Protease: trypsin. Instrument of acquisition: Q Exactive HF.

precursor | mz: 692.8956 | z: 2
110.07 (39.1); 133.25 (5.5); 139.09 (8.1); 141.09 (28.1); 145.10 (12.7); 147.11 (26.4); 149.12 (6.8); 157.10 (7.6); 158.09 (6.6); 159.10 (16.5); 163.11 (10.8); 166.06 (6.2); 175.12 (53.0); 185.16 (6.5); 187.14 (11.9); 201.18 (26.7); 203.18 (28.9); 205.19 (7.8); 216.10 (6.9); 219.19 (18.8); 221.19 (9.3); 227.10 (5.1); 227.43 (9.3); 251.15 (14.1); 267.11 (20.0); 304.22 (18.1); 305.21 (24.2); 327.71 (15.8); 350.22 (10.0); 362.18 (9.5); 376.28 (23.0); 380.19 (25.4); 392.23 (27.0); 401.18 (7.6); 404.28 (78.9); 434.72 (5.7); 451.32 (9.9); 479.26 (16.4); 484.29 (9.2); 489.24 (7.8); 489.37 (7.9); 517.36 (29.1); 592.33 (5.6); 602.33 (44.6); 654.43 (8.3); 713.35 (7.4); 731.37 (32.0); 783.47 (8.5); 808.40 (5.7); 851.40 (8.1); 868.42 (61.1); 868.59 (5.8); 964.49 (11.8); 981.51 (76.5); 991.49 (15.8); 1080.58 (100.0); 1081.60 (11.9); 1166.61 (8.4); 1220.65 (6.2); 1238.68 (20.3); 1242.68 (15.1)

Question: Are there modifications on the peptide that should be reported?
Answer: The answer is yes: an iTRAQ 8-plex tag on the N-terminus.

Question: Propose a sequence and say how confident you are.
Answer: [iTRAQ8plex]-VIHELANER
Est. probability: 99%

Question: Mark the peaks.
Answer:
ion	m/z
b1	404.28
y8	981.51
y7	868.42
y1	175.12
y5	602.33
imm(H)	110.07
y6	731.37
b2	517.36
b4²⁺	392.23
internal IHE	380.19
a1	376.28
internal HE	267.11
internal IH	251.15
y8-NH3	964.49
internal IHE-H2O	362.18
b6²⁺	484.29
b4	783.47
b3	654.43
y7-NH3	851.40
a2	489.37
y4	489.24
y3-NH3	401.18
y6-H2O	713.35
y1-NH3	158.09
y7²⁺	434.72

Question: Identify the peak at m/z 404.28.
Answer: m/z 404.28: b1, the first residue (V), charge 1+.